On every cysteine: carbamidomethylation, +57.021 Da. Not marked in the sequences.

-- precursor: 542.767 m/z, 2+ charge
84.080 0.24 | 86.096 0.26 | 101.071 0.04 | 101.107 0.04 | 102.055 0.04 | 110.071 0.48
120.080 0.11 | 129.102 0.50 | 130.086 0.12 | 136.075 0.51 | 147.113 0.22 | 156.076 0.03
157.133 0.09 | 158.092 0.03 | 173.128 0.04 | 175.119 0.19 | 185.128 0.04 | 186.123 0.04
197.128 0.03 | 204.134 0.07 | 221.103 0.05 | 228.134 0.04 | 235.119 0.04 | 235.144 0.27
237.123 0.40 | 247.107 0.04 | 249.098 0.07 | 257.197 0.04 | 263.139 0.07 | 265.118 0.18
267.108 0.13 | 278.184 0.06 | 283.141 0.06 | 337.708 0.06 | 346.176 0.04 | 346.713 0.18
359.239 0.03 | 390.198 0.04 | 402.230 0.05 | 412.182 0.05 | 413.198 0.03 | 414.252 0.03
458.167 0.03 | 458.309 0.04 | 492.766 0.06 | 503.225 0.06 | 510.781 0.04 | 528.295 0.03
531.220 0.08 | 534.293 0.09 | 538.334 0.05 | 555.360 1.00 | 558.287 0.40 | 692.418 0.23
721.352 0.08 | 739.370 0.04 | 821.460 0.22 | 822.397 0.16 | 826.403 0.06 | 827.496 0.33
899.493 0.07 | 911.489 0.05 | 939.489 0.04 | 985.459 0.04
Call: VYTYPANEK (secure)
Modified residues: none | Theoretical neutral mass: 1083.5237 Da | Explained intensity: 35% | Bonds covered: 6 of 8 | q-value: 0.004 | Measured neutral mass: 1083.519 Da | Peptide ends: one end was not made by the enzyme
What each peak is:
immonium Y	136.075
y1-H2O	129.102
y5	558.287
a2	235.144
immonium K-NH3	84.080
y1	147.113
y7	822.397
y1-NH3	130.086
y6	721.352
b2	263.139
int(PAN)	283.141
int(PANE)	412.182
y3	390.198
immonium E	102.055
immonium K	101.107
b3-H2O	346.176
y8	985.459

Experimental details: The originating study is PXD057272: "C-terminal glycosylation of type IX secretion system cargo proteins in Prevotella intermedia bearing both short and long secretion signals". Sample origin: Prevotella intermedia ATCC 25611 = DSM 20706. Enzyme used for proteolysis: trypsin. Spectrometer: Orbitrap Fusion Lumos.